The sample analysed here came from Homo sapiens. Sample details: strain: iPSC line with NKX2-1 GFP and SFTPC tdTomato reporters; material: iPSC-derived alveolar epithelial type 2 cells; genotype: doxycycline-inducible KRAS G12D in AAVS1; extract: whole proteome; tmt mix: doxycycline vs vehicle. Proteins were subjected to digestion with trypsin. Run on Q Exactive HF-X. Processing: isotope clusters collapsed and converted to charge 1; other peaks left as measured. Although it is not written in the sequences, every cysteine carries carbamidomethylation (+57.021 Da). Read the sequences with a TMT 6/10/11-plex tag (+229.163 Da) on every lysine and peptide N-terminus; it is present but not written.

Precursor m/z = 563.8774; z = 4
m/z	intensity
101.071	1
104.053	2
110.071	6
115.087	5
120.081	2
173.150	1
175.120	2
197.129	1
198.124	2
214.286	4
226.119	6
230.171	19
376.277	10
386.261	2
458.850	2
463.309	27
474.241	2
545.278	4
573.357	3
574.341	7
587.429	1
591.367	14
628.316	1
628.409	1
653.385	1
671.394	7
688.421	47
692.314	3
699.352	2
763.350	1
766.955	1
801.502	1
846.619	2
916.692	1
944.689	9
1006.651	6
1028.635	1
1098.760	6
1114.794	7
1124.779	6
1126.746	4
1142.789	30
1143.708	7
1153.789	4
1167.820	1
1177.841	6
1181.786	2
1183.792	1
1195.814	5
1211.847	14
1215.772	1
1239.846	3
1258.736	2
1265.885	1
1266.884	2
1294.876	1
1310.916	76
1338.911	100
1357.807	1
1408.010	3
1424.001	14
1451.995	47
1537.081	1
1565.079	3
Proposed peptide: KKPTPVLLPQSK
Certainty: 99%
Calculated mass: 2251.4803 Da
Share of listed intensity explained: 83%
Bonds covered: 10 of 11
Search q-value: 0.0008
Protein match: Translocation protein SEC63 homolog (SEC63, Q9UGP8)
Residues: 534-545
Protein's organism: Homo sapiens
Observed mass: 2251.480 Da
Stretches of unproven order: P3-T4
Ion assignments: 376.28 = y1+, 463.31 = y2+, 591.37 = y3+, 688.42 = y4+, 801.50 = y5+, 587.43 = b1+, 944.69 = b2+, 1142.79 = b4+, 1239.85 = b5+, 1338.91 = b6+, 1452.00 = b7+, 1565.08 = b8+, 573.36 = y3-H2O+, 574.34 = y3-NH3+, 671.39 = y4-NH3+, 1124.78 = b4-H2O+, 916.69 = a2+, 1114.79 = a4+, 1211.85 = a5+, 1310.92 = a6+, 1424.00 = a7+, 1537.08 = a8+, 1126.75 = p++, 197.13 = PV internal, 198.12 = PQ-CO internal, 226.12 = PQ internal, 101.07 = immonium Q, 230.17 = whole tag